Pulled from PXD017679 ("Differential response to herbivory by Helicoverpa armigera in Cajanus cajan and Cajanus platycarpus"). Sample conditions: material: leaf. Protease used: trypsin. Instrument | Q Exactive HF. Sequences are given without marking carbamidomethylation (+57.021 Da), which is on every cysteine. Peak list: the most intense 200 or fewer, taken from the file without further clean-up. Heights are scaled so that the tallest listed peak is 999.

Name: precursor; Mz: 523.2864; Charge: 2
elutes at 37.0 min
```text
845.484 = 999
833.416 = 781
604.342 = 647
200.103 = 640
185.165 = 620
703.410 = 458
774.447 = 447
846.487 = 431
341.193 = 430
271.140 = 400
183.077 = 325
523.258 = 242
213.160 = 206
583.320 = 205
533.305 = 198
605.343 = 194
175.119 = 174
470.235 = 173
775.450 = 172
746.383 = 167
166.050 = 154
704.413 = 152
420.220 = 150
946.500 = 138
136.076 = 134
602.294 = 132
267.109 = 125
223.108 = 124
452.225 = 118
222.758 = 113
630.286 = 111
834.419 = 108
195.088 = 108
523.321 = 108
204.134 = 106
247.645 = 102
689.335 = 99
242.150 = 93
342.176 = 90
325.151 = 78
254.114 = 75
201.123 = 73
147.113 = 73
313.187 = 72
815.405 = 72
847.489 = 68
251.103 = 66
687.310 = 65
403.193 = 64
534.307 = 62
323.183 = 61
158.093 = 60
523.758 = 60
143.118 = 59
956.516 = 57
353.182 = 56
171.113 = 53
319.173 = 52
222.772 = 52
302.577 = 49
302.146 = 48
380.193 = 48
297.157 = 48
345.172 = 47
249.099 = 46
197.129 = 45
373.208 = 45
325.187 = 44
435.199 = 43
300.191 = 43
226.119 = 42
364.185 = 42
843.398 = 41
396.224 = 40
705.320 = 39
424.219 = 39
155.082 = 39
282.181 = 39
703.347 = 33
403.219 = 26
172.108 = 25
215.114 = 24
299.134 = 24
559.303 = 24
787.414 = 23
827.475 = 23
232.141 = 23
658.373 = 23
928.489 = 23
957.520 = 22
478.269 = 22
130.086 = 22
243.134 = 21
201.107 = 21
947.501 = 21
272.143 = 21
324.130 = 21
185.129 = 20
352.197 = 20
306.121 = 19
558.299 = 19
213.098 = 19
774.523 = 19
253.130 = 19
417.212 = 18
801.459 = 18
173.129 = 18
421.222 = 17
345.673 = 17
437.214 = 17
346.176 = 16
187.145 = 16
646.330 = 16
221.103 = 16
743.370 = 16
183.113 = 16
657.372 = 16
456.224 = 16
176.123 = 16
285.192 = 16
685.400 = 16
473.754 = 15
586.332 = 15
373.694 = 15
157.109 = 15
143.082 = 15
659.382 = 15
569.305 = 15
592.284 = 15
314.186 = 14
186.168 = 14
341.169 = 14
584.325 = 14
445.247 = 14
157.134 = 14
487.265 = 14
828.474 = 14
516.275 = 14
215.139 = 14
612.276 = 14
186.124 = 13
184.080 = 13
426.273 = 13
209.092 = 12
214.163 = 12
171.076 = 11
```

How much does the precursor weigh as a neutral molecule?
1044.558 Da, calculated as (m/z − 1.00728) × 2.

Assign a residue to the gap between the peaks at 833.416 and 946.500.
The residue matching the gap of 113.084 is leucine or isoleucine (L/I), residue mass 113.084.

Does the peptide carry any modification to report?
No, there is none to report.

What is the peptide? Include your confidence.
VLSYIEHGK (0.99)

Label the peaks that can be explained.
y7 at 833.416, a2 at 185.165, y3 at 341.193, b2 at 213.160, y5 at 583.320, y4 at 470.235, y6 at 746.383, y8 at 946.500, imm. Y at 136.076, y4-H2O at 452.225, y7 isotope at 834.419, y2 at 204.134, y1 at 147.113, y7-H2O at 815.405, y3-H2O at 323.183, internal IEH at 380.193, b3 at 300.191, internal LSY at 364.185, b3-H2O at 282.181, y8-H2O at 928.489, y1-NH3 at 130.086, y8 isotope at 947.501, internal EHG at 324.130, internal EHG-H2O at 306.121, y7++ at 417.212, internal IEHG at 437.214, internal LSY-H2O at 346.176, y8++ at 473.754, y6++ at 373.694, a2 isotope at 186.168, y5 isotope at 584.325, b4-H2O at 445.247, y2-H2O at 186.124, b2 isotope at 214.163
Another precursor seems to contribute: SGIEVASPQR, 2+, precursor 522.28. Ions: y1 at 175.119, y4 at 487.265, y5 at 558.299, y6 at 657.372, y9 at 956.516